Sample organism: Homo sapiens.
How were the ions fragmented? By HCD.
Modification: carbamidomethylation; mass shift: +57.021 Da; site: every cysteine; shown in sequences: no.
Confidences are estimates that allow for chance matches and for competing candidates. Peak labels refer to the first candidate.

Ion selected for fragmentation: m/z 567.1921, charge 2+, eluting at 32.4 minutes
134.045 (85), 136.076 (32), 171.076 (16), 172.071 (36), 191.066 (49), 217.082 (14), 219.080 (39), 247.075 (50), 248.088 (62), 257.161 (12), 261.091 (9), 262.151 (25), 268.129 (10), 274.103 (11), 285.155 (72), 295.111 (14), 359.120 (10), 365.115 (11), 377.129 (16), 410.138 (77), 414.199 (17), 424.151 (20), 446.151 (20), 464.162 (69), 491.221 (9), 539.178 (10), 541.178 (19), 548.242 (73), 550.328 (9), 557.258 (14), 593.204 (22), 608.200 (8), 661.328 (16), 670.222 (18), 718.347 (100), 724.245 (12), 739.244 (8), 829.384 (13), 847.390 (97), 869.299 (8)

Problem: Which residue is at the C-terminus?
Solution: The residue is aspartate (D).

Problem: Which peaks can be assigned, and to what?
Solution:
| m/z | ion |
|---|---|
| 134.045 | y1 |
| 191.066 | y2 |
| 248.088 | y3 |
| 377.129 | y4 |
| 464.162 | y5 |
| 593.204 | y6 |
| 724.245 | y7 |
| 247.075 | b2 |
| 410.138 | b3 |
| 541.178 | b4 |
| 670.222 | b5 |
| 359.120 | y4-H2O |
| 446.151 | y5-H2O |
| 869.299 | y8-H2O |
| 739.244 | b6-H2O |
| 219.080 | a2 |
| 217.082 | int ES |
| 261.091 | int ME |
| 274.103 | int SEG |
| 295.111 | int MY |
| 424.151 | int YME |
| 136.076 | imm(Y) |

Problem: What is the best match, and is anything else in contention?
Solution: DMYMESEGGD
Estimated probability: 0.99

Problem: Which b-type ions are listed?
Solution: b2, b3, b4 and b5.

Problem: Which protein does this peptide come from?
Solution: U1 small nuclear ribonucleoprotein 70 kDa (SNRNP70, P08621), residues 412 to 421.